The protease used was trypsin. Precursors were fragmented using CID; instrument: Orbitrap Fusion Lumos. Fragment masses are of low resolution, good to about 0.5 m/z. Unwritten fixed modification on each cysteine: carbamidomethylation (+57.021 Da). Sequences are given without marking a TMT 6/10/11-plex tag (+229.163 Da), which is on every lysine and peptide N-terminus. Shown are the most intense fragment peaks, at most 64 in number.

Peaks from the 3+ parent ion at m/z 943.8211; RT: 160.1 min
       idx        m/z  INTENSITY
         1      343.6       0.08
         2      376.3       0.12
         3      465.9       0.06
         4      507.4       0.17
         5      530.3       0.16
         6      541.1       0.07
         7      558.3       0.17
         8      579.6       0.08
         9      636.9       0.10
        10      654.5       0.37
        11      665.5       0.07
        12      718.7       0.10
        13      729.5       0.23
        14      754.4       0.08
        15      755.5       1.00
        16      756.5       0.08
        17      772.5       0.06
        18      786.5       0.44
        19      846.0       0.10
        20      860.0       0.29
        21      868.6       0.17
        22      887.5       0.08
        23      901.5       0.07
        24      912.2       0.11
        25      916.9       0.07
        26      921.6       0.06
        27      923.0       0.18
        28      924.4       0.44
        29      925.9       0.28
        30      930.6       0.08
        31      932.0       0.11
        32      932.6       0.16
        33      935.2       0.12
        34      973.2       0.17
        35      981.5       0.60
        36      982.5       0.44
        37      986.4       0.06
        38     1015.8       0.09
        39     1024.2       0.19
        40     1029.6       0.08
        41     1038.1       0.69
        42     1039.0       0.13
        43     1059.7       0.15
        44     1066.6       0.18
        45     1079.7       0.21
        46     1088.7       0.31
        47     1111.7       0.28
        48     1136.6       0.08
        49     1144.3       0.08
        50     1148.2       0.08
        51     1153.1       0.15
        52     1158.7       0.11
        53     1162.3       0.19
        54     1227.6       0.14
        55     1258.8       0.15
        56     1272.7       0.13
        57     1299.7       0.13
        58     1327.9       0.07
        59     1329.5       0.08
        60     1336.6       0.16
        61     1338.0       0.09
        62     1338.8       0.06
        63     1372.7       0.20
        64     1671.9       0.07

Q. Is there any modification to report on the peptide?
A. No.

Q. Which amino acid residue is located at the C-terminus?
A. K = lysine.

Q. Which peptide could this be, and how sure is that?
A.
1. RGDQIMEVNGQNFENITFMK, 99%

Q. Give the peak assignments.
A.
mz,ion
343.6,b4^2
376.3,y1
465.9,b6^2
507.4,y2
530.3,a3 or b7^2
558.3,b3
636.9,b9^2
654.5,y3
665.5,b10^2
729.5,b11^2
755.5,y4
756.5,y4+i
786.5,b12^2
860.0,b13^2
868.6,y5
924.4,b14^2
930.6,b6
981.5,b15^2
1038.1,b16^2
1059.7,b7
1079.7,b17-H2O^2
1088.7,b17^2
1111.7,y7
1136.6,y17^2
1153.1,b18-H2O^2
1158.7,b8
1162.3,b18^2
1227.6,b19^2
1258.8,y8
1272.7,b9
1372.7,y9
1671.9,y12